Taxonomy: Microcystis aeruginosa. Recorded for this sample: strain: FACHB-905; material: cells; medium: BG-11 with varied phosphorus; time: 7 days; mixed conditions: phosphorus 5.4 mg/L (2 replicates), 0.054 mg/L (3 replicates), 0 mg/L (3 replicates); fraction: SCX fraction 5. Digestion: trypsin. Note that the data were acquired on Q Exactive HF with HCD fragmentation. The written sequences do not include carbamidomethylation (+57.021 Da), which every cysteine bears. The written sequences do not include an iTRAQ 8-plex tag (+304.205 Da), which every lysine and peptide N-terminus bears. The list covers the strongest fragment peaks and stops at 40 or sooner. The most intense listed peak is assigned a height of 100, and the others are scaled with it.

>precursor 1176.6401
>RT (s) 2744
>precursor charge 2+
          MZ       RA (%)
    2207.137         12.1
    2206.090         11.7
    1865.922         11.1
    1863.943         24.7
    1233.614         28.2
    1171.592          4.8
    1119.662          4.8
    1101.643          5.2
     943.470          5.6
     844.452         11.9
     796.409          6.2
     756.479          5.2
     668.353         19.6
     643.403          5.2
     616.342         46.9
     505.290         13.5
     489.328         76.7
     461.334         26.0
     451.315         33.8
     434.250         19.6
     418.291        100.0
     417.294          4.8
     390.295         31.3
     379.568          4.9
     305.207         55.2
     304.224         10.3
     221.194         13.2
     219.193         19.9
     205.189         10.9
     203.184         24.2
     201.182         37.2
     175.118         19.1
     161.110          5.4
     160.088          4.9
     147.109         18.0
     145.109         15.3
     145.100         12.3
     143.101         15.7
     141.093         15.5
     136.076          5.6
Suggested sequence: LAPGIYSIPYELDQEIAR
Conf.: 0.90
Modified residues: only the fixed ones
Theoretical neutral mass: 2351.2680 Da
Precursor error: -1.0 ppm
Share of listed intensity explained: 49%
Backbone bonds with an ion: 8 of 17
Taxon: Microcystis aeruginosa
Neutral mass: 2351.266 Da
Order taken from the database: P3-G4, Y6-I8, P9-E11, L12-D13, Q14-A17
Peak annotations:
418.291 b1
489.328 b2
616.342 y5
390.295 a1
1233.614 y10
461.334 a2
1863.943 y16
175.118 y1
844.452 y7
136.076 immonium Y
1101.643 b8-H2O
643.403 b4
756.479 b5
1119.662 b8